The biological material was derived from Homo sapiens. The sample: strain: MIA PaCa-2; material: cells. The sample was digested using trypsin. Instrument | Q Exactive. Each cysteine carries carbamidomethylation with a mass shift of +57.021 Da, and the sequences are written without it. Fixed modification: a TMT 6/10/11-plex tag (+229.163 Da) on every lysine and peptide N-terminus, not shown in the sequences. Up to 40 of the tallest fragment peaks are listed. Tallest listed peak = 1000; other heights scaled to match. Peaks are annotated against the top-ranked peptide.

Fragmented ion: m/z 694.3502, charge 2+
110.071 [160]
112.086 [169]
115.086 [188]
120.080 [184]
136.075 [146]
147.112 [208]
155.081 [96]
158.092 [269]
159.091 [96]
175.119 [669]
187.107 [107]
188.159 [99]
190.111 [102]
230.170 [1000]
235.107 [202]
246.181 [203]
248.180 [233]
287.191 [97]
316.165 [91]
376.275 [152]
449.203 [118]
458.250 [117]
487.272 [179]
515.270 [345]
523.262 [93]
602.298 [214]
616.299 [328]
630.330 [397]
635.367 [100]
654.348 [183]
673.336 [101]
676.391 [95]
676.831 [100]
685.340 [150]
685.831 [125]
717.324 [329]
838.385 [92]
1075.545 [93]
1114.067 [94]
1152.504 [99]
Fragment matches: 175.119 = y1 +R, 458.250 = y3 +PW, 515.270 = y4 +G, 287.191 = b1 +G, 487.272 = b3 +AE, 602.298 = b4 +D, 717.324 = b5 +D, 158.092 = y1-NH3, 654.348 = y5-NH3, 685.340 = p-H2O++, 685.831 = p-NH3++, 112.086 = imm R-NH3, 159.091 = imm W, 230.170 = tag ion
Best match: GAEDDRGPWR
Match confidence: 99%
Modified residues: only the fixed ones; Mass error: +1.1 ppm; Bond coverage: 7 of 9; Protein's organism: Homo sapiens; Measured neutral mass: 1386.686 Da; Order not shown by the fragments: A2-E3, P8-W9